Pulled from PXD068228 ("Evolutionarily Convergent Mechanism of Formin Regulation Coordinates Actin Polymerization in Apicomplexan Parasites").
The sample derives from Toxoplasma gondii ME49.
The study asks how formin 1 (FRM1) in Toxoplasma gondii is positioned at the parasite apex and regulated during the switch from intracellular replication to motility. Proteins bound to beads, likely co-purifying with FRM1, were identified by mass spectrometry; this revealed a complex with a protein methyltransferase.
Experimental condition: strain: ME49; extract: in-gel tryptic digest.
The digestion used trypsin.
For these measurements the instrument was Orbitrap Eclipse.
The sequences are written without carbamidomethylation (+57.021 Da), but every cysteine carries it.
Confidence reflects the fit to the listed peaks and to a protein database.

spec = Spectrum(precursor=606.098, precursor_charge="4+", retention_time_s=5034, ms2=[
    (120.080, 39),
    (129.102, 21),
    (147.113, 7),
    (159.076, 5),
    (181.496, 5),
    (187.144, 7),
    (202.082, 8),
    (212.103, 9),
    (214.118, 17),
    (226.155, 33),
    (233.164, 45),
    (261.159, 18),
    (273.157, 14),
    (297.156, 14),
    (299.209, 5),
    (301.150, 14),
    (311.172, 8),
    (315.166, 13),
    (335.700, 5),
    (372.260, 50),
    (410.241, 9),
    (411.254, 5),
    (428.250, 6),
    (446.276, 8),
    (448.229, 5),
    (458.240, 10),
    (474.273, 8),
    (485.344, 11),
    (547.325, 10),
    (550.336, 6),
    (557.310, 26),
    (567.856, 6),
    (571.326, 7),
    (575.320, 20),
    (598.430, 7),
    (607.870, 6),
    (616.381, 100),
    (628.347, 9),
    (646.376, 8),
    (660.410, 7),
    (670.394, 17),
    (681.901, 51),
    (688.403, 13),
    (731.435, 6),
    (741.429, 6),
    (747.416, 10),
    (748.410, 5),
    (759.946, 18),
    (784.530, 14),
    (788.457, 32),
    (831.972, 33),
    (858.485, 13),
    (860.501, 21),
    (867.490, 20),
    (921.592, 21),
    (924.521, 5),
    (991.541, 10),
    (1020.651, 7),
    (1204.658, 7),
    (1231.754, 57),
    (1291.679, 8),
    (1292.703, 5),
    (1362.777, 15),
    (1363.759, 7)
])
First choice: FLGGVTIASGGVMPNVHSVLLPKK
Certainty: near certain
Also possible: none close
Modifications: none
Backbone bonds with an ion: 18 of 23
Organism: Toxoplasma gondii
Observed mass: 2420.363 Da
Fragment annotation:
| m/z | ion |
|---|---|
| 120.08 | immonium F |
| 129.10 | y1-H2O |
| 147.11 | y1 |
| 159.08 | int. AS |
| 202.08 | int. SGG |
| 212.10 | int. PN |
| 214.12 | int. NV |
| 226.16 | int. PK |
| 233.16 | a2 |
| 261.16 | b2 |
| 301.15 | int. SGGV |
| 311.17 | int. PNV |
| 315.17 | int. GGVT |
| 372.26 | y3 |
| 411.25 | y11³⁺ |
| 446.28 | a5 |
| 448.23 | int. PNVH |
| 474.27 | b5 |
| 485.34 | y4 |
| 547.33 | a6 |
| 557.31 | b6-H2O |
| 567.86 | y10²⁺ |
| 575.32 | b6 |
| 598.43 | y5 |
| 607.87 | y11-NH3²⁺ |
| 616.38 | y11²⁺ |
| 660.41 | a7 |
| 670.39 | b7-H2O |
| 681.90 | y12²⁺ |
| 688.40 | b7 |
| 731.44 | y13²⁺ |
| 741.43 | b8-H2O |
| 759.95 | y14²⁺ |
| 784.53 | y7 |
| 788.46 | y15²⁺ |
| 831.97 | y16²⁺ |
| 858.49 | y17-H2O²⁺ |
| 867.49 | y17²⁺ |
| 921.59 | y8 |
| 1020.65 | y9 |
| 1231.75 | y11 |